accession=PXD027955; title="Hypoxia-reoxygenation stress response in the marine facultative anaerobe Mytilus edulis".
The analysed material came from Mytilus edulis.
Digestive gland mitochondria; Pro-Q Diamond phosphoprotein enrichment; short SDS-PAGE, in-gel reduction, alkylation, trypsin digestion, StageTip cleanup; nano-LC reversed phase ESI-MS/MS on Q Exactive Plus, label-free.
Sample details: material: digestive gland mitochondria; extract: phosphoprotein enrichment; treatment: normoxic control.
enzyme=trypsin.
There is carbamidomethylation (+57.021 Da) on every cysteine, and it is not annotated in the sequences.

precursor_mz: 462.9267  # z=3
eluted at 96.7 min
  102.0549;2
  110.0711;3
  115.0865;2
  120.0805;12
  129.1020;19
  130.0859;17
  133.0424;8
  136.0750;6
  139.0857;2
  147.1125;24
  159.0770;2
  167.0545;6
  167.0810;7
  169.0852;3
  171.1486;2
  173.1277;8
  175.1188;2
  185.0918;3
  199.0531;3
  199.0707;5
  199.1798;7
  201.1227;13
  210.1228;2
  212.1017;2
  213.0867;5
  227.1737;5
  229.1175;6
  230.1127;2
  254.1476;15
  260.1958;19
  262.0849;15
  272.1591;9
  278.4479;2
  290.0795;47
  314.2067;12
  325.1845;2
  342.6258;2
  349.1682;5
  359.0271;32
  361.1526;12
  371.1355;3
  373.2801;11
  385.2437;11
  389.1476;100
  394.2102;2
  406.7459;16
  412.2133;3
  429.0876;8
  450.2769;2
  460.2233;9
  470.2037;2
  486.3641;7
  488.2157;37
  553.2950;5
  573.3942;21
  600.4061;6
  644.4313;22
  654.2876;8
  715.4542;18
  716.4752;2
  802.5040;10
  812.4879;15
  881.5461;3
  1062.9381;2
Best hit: CEVVPSAASLLIK
Match confidence: very strong
Modifications: only the fixed ones | Formula: C61H107N15O19S | Theoretical neutral mass: 1385.7588 Da | Matched intensity: 74% | Bond coverage: 10 of 12 | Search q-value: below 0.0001 | Protein match: Large ribosomal subunit protein uL11 (MEDL_23283, A0A8S3RQP1) | Location: 71-83 | Organism: Mytilus edulis | Measured neutral mass: 1385.758 Da | Order not shown by the fragments: C1-E2, S6-A7
Identified fragments:
Imm-E	102.05
y(1)-18	129.10
y(1)-17	130.09
a(1)	133.04
y(1)	147.11
int SA	159.08
int PS-18	167.08
int SL-28	173.13
int PS	185.09
int LL-28	199.18
int SL	201.12
int SAA-18	212.10
int LL	227.17
int EV	229.12
int SAA	230.11
int ASL-18	254.15
y(2)	260.20
a(2)	262.08
int ASL	272.16
b(2)	290.08
y(6)-17^2	314.21
a(3)	361.15
b(3)-18	371.14
y(3)	373.28
int ASLL	385.24
b(3)	389.15
y(9)^2	450.28
a(4)	460.22
b(4)-18	470.20
y(4)	486.36
b(4)	488.22
y(5)	573.39
y(6)	644.43
b(6)-18	654.29
y(8)	802.50
y(9)-18	881.55